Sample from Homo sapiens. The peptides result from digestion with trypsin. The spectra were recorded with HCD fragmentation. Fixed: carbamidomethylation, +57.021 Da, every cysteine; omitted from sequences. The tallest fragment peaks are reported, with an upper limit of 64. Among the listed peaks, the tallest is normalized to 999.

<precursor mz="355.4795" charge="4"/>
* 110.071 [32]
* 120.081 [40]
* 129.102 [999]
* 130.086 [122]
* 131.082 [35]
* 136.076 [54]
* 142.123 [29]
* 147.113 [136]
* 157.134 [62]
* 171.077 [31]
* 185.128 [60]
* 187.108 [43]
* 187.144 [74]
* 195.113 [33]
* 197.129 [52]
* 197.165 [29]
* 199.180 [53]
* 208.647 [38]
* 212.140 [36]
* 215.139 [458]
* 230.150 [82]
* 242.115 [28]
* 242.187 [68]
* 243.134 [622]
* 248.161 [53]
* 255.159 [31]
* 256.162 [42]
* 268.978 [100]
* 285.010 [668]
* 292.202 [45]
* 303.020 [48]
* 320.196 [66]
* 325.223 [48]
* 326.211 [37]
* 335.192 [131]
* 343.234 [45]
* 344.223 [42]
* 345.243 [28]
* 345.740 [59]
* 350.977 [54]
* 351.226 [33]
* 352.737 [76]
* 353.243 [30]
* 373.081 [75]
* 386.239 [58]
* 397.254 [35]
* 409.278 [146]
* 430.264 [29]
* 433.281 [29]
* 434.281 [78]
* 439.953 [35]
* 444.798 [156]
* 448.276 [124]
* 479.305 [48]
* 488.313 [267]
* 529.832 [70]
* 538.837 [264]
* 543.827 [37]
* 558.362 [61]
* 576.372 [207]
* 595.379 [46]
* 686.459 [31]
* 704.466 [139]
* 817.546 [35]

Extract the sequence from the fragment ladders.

Taking the precursor at m/z 355.4795 with its charge of 4+, we get a neutral mass of 1417.889 Da.

The y series is read from the C-terminus and starts from water plus a proton (19.018):
y1 147.113: +128.095 = K
y2 248.161: +101.048 = T
y3 335.192: +87.031 = S
y4 448.276: +113.084 = L/I
y5 576.372: +128.096 = K
y6 704.466: +128.094 = K
y7 817.546: +113.080 = L/I
MH+ - last y ion: 601.35 = an unresolved gap

b series | from N-terminus | start H+ (1.007):
b2 230.150: +229.143 = a mass that would fit K + T
b3 343.234: +113.084 = L/I

Joining the ladders at b 343.234 and y 817.546: 259.12 = a mass that would fit K + M

That gives {229.143}L{259.12}LKKLSTK; these steps do not settle the rest. L stands for leucine or isoleucine, which have the same mass.

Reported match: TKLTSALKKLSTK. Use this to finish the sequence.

229.143 Da is TK, whose residues add up to 229.143.
259.12 Da is TSA, whose residues add up to 259.117.
Total: 1417.887 Da calculated, 1417.889 Da from the precursor.

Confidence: 99%
Identified fragments: 147.113: y1; 248.161: y2; 335.192: y3; 448.276: y4; 576.372: y5; 704.466: y6; 352.737: y6++; 817.546: y7; 409.278: y7++; 444.798: y8++; 488.313: y9++; 538.837: y10++; 595.379: y11++; 397.254: y11+++; 439.953: y12+++; 230.150: b2; 343.234: b3; 129.102: y1-H2O; 130.086: y1-NH3; 430.264: y4-H2O; 558.362: y5-H2O; 686.459: y6-H2O; 344.223: y6-NH3++; 479.305: y9-H2O++; 529.832: y10-H2O++; 212.140: b2-H2O; 325.223: b3-H2O; 326.211: b3-NH3; 350.977: precursor-H2O++++; 351.226: precursor-NH3++++